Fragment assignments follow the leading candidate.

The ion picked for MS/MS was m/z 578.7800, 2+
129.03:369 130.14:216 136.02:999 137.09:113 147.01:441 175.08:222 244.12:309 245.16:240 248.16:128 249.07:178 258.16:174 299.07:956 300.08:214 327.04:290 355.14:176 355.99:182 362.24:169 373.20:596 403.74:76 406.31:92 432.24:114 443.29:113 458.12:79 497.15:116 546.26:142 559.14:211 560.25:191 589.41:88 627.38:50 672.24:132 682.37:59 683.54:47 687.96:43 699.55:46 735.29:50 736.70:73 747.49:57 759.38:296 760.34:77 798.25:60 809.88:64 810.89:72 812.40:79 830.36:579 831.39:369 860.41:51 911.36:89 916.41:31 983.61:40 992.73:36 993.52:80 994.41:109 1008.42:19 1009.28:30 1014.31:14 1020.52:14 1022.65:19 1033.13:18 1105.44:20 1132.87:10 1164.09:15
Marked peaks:
- y1-H2O+, 129.03
- y1+, 147.01
- y2-H2O+, 258.16
- a2+, 299.07
- b2+, 327.04
- y3-H2O+, 355.14
- y3+, 373.20
- y9++, 497.15
- y5+, 559.14
- y6+, 672.24
- y7+, 759.38
- y7+ iso1, 760.34
- y8-H2O+, 812.40
- y8+, 830.36
- y8+ iso1, 831.39
- y9+, 993.52
Call: YYASIGEPEK
Certainty: 99%
Mods: none; Molecular formula: C53H77N11O18; Calculated mass: 1155.5448 Da; Mass error: +0.6 ppm; Explained intensity: 50%; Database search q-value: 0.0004; Order not fixed by the main ion series: G6-E7, P8-E9

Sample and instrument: This sample is of Xenopus laevis origin. The sample: material: egg extract; extract: biotinylated H3.3 N-terminal tail peptide pull-down, streptavidin beads. Digestion enzyme: trypsin. Acquisition details: instrument Orbitrap Fusion, fragmentation HCD. The fragment scans are low resolution (about ±0.5 m/z).